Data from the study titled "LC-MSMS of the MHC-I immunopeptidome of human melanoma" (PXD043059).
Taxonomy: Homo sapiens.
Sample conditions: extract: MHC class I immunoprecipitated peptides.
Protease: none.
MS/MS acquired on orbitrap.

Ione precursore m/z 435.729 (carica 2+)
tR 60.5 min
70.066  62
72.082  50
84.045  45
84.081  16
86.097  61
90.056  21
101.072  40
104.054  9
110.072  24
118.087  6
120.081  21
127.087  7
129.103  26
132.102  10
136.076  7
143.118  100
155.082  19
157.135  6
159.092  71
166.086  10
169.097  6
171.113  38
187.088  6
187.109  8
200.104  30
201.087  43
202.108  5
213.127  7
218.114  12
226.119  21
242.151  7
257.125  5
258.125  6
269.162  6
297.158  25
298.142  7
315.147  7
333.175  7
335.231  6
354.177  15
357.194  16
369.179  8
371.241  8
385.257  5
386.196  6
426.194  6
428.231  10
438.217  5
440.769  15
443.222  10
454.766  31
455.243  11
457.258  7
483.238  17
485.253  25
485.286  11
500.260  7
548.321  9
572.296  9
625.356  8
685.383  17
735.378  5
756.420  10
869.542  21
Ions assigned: 90.06 (y1), 218.11 (y2), 443.22 (y5), 171.11 (b2), 357.19 (b3), 428.23 (b4), 485.25 (b5), 200.10 (y2-H2O), 201.09 (y2-NH3), 369.18 (y4-NH3), 143.12 (a2), 457.26 (a5), 127.09 (int(GP-CO)), 155.08 (int(GP)), 169.10 (int(PA)), 226.12 (int(AGP)), 258.13 (int(WA)), 297.16 (int(PAQ)), 315.15 (int(WAG)), 354.18 (int(GPAQ)), 70.07 (immonium P), 72.08 (immonium V), 84.05 (immonium Q-NH3), 101.07 (immonium Q), 159.09 (immonium W)
Top hit: AVWAGPAQA (99%)
Explained intensity: 60%; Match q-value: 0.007; Organism: Homo sapiens; Order not fixed by the main ion series: A1-V2, P6-A7